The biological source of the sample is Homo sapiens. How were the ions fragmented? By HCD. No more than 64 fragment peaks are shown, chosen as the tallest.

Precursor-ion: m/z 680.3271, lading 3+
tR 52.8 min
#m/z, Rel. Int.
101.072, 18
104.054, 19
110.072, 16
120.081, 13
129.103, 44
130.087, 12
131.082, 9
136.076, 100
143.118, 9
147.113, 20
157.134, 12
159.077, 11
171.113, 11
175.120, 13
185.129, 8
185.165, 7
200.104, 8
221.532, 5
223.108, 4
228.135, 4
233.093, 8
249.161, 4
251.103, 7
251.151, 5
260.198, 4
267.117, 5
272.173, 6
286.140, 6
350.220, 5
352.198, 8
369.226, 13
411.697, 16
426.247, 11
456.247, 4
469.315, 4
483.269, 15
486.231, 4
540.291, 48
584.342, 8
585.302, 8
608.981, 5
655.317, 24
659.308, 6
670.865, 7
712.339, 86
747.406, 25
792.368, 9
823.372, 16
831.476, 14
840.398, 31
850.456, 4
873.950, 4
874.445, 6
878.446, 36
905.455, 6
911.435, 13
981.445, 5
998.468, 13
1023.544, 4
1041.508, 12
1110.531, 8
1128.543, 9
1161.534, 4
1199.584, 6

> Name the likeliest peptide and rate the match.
{"KLGGLDYMYSAQGN[Deamidated]GGGPPR": "99%"}

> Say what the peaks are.
136.076 [imm. Y]; 712.339 [y8]; 540.291 [y6]; 878.446 [b8]; 840.398 [y9]; 747.406 [b7]; 655.317 [y7]; 104.054 [imm. M]; 101.072 [imm. Q]; 823.372 [y9-NH3]; 483.269 [y5]; 369.226 [y3]; 998.468 [y11]; 911.435 [y10]; 175.120 [y1]; 1041.508 [b9]; 159.077 [internal SA]; 171.113 [internal LG]; 426.247 [y4]; 131.082 [internal SA-CO]; 1128.543 [b10]; 143.118 [internal LG-CO]; 233.093 [internal YS-H2O]; 1110.531 [b10-H2O]; 352.198 [y3-NH3]; 584.342 [b6]; 200.104 [internal AQ]; 251.103 [internal YS]; 1199.584 [b11]; 286.140 [internal GLD]; 272.173 [y2]; 981.445 [y11-NH3]; 223.108 [internal YS-CO]; 469.315 [b5]; 1161.534 [y12]; 850.456 [a8]; 228.135 [internal LGG]

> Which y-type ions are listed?
y1, y2, y3, y4, y5, y6, y7, y8, y9, y10, y11 and y12.

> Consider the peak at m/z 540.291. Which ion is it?
The ion y6 gives the peak at m/z 540.291; it corresponds to the last 6 residues (GGGPPR), charge 1+.